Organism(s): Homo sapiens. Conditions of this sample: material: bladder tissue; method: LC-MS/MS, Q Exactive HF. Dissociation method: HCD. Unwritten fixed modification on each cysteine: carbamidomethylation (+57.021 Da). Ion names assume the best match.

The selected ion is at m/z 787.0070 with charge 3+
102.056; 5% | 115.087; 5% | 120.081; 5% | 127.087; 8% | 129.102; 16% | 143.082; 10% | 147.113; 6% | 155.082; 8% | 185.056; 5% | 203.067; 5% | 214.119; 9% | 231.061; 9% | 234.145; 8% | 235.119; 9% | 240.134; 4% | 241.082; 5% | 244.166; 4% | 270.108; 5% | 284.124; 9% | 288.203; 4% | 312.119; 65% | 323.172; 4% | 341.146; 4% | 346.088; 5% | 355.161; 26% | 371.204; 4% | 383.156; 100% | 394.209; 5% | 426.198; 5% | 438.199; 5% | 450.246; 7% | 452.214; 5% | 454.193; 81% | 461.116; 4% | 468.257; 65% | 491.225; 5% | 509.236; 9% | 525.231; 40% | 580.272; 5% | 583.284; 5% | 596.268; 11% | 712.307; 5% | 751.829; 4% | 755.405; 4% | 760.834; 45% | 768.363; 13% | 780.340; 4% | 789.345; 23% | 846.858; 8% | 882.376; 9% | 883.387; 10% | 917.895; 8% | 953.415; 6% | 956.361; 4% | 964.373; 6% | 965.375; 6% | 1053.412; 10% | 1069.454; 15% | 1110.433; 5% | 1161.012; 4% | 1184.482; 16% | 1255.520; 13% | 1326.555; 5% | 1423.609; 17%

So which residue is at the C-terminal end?
The residue is lysine (K).

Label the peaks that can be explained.
147.11 = y1, 234.15 = y2, 371.20 = y3, 468.26 = y4, 583.28 = y5, 768.36 = y7, 883.39 = y8, 1069.45 = y10, 1184.48 = y11, 1255.52 = y12, 1326.56 = y13, 1423.61 = y14, 712.31 = y14(2+), 760.83 = y15(2+), 789.35 = y16(2+), 846.86 = y17(2+), 882.38 = y18(2+), 917.90 = y19(2+), 953.42 = y20(2+), 241.08 = b2, 312.12 = b3, 383.16 = b4, 454.19 = b5, 525.23 = b6, 596.27 = b7, 129.10 = y1-18, 450.25 = y4-18, 751.83 = y15-18(2+), 780.34 = y16-18(2+), 284.12 = a3, 355.16 = a4, 426.20 = a5, 115.09 = int AA-28, 127.09 = int GP-28, 143.08 = int AA, 155.08 = int GP, 214.12 = int AAA, 235.12 = int PH, 240.13 = int PAA, 270.11 = int DGP, 323.17 = int GPPA, 341.15 = int QDP, 452.21 = int PPAAD, 509.24 = int PPAADG, 102.06 = immonium E

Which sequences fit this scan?
(pyro)-QEAAAAAADGPPAADGEDGQDPHSK (almost certain, 99%)